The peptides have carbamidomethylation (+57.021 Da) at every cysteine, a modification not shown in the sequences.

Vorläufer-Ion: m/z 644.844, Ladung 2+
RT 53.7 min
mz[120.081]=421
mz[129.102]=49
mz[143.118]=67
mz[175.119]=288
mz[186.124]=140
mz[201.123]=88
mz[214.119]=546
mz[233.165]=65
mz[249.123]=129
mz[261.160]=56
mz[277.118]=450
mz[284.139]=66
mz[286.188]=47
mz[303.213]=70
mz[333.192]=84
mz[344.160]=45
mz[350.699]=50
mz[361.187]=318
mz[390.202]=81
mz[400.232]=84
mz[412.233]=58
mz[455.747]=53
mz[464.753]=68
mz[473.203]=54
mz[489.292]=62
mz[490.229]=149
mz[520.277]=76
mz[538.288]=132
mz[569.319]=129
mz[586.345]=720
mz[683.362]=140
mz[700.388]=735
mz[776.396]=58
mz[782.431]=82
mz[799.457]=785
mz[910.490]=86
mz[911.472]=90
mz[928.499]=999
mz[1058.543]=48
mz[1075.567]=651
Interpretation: [+43.0058]-GLFEVNPWKR
How sure: confident, 99%
From protein: Adipocyte plasma membrane-associated protein (APMAP, Q9HDC9); Residues: 171-180; Species: Homo sapiens; Stretches of unproven order: G1-L2
Assignments:
ion	m/z
imm. F	120.081
y1+	175.119
a2+	186.124
b2+	214.119
internal LF-CO	233.165
internal FE-CO	249.123
internal LF	261.160
internal FE	277.118
internal PW	284.139
y2-NH3+	286.188
y2+	303.213
a3+	333.192
y5++	350.699
b3+	361.187
internal LFE	390.202
y6++	400.232
internal PWK	412.233
y7-H2O++	455.747
y7++	464.753
y3+	489.292
b4+	490.229
y8++	538.288
y4-NH3+	569.319
y4+	586.345
y5-NH3+	683.362
y5+	700.388
y6-NH3+	782.431
y6+	799.457
y7-H2O+	910.490
y7-NH3+	911.472
y7+	928.499
y8-NH3+	1058.543
y8+	1075.567

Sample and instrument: Sample: Homo sapiens. Recorded for this sample: clinical group: histologically normal; time: fetal; material: testis; extract: basic reversed-phase peptide fractionation; method: basic reversed-phase fractionation, LTQ Orbitrap Elite; fraction: 01. The sample was digested using trypsin. The spectra were recorded with HCD fragmentation.